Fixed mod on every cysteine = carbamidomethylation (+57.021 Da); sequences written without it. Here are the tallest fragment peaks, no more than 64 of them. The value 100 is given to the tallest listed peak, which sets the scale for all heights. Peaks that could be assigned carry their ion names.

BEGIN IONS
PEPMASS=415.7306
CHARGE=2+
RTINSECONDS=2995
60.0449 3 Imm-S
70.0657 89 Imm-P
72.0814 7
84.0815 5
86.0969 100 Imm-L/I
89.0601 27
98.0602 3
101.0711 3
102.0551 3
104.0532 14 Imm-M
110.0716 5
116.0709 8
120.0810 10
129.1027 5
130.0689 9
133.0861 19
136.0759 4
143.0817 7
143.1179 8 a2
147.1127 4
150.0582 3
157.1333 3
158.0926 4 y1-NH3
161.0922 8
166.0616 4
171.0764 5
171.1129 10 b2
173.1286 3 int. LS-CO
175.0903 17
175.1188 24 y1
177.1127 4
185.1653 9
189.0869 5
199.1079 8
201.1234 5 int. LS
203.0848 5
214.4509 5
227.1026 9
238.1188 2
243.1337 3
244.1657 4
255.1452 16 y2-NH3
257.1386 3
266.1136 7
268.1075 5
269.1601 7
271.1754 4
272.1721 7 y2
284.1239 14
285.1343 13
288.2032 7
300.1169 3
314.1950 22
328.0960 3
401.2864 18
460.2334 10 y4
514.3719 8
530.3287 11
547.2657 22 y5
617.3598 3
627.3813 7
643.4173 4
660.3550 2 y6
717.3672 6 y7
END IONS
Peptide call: LGLSGMPR
Estimated confidence: 0.99
Runners-up: -
Chemical formula: C35H63N11O10S
Precursor mass error: -1.6 ppm
Explained intensity: 48%
Peptide ends: one end was not made by the enzyme

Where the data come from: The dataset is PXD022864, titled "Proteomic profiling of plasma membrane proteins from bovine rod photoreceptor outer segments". The study covers Bos taurus and Mus musculus. Recorded for this sample: material: retina serial section; section number: 3. Proteins were proteolysed with trypsin. Tandem mass spectra were obtained on Q Exactive HF by means of HCD fragmentation.